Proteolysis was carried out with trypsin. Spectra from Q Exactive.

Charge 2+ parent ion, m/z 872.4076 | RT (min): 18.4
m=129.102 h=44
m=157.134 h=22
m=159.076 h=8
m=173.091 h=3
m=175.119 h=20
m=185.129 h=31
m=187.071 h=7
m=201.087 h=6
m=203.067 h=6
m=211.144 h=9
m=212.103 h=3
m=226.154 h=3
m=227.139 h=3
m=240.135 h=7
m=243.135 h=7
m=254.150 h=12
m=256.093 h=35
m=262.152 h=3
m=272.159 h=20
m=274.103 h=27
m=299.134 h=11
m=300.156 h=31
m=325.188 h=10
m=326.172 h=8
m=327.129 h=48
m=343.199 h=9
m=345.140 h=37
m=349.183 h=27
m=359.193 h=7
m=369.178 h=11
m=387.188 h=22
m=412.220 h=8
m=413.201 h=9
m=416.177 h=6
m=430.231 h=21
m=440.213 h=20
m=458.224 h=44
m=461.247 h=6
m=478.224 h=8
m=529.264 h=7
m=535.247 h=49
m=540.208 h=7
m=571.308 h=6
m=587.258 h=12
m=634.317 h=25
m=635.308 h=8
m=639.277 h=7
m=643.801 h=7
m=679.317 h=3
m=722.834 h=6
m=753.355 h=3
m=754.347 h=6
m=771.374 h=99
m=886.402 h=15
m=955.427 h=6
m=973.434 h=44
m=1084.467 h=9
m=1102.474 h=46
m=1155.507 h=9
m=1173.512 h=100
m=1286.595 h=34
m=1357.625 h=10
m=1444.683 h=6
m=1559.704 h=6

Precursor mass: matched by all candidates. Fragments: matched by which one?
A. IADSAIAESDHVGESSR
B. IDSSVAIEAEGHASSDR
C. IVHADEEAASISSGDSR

A, that is, IADSAIAESDHVGESSR. Number of matched b and y ions: 22 for A, 2 for B and 3 for C.

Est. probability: 0.99
Fragment annotation:
157.13,a2
159.08,int. SA
173.09,int. AE-CO
175.12,y1
185.13,b2
187.07,int. AD
201.09,int. AE
203.07,int. DS
256.09,int. ADS-H2O
262.15,y2
272.16,a3
274.10,int. ADS
300.16,b3
343.20,int. SAIA
345.14,int. ADSA
349.18,y3
359.19,a4
369.18,b4-H2O
387.19,b4
430.23,a5
440.21,b5-H2O
458.22,b5
478.22,y4
535.25,y5
571.31,b6
587.26,y11++
634.32,y6
643.80,y12++
679.32,y13++
722.83,y14++
753.36,y7-H2O
754.35,y7-NH3
886.40,y8
955.43,b10-H2O
973.43,b10
1084.47,y10-H2O
1102.47,y10
1155.51,y11-H2O
1173.51,y11
1286.60,y12
1357.63,y13
1559.70,y15